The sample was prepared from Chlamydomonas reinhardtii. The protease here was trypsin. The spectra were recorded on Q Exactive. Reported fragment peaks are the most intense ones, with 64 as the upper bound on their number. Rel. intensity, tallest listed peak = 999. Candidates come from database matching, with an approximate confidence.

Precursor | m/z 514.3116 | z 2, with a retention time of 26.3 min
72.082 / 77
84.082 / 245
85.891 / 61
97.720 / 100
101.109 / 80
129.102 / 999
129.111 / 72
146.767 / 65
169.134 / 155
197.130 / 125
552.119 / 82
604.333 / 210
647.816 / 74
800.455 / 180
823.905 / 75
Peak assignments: {"129.102": "y1-18", "84.082": "immonium K-17", "604.333": "y6", "800.455": "y8", "101.109": "a1", "72.082": "immonium V"}
Rank 1: KVPVPSTTAK (low, 60%); or other (low, 40%)